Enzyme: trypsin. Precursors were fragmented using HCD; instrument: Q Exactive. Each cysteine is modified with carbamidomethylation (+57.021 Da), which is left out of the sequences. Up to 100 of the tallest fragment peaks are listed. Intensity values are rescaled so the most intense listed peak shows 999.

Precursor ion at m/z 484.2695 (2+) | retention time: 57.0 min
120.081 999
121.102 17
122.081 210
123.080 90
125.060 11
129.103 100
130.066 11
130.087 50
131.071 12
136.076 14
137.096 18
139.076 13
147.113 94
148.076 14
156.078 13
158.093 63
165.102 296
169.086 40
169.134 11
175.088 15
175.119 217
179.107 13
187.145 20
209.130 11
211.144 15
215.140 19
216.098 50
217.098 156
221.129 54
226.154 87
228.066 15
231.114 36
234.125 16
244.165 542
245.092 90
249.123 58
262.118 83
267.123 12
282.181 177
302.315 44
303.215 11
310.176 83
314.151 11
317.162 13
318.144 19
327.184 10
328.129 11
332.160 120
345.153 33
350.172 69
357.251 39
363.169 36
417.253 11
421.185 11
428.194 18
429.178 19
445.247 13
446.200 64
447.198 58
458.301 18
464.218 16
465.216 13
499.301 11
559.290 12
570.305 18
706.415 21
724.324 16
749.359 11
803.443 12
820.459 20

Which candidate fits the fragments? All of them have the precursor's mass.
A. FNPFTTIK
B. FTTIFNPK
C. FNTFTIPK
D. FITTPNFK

C (FNTFTIPK).

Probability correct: 90%
Annotation: 147.113 (y1); 244.165 (y2); 357.251 (y3); 458.301 (y4); 706.415 (y6); 820.459 (y7); 262.118 (b2); 363.169 (b3); 129.103 (y1-H2O); 130.087 (y1-NH3); 226.154 (y2-H2O); 803.443 (y7-NH3); 245.092 (b2-NH3); 345.153 (b3-H2O); 234.125 (a2); 187.145 (internal-TI-CO); 211.144 (internal-IP); 215.140 (internal-TI); 216.098 (internal-NT); 221.129 (internal-TF-CO); 231.114 (internal-TF-H2O); 249.123 (internal-TF); 332.160 (internal-TFT-H2O); 350.172 (internal-TFT); 464.218 (internal-NTFT); 120.081 (immonium F)